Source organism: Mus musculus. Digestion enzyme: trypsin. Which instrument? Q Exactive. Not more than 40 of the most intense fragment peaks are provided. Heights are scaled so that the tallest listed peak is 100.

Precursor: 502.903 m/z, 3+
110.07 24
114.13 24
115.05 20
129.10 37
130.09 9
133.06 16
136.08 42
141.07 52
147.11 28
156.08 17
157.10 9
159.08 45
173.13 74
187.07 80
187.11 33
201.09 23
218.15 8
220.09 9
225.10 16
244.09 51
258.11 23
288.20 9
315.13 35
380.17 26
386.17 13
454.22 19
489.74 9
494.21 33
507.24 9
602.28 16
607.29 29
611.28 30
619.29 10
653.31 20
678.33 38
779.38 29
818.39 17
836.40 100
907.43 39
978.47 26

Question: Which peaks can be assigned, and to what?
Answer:
156.08  y1 +H
380.17  y3 +HS
494.21  y4 +N
607.29  y5 +I
678.33  y6 +A
779.38  y7 +T
836.40  y8 +G
907.43  y9 +A
454.22  y9 2+
978.47  y10 +A
489.74  y10 2+
611.28  y13 2+ +GGE
187.07  b2 +AD
225.10  y2-H2O
818.39  y8-H2O
602.28  y13-H2O 2+
159.08  a2
115.05  internal GG
129.10  internal VG-CO
157.10  internal VG
201.09  internal EA
244.09  internal GGE
258.11  internal GEA
315.13  internal GGEA
110.07  imm H

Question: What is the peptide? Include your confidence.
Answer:
1. ADVGGEAAGTAINHSH [0.99]

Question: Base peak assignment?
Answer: m/z: 836.40 | Ion: y8 | Description: the last 8 residues (GTAINHSH), charge 1+

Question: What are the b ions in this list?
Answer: b2.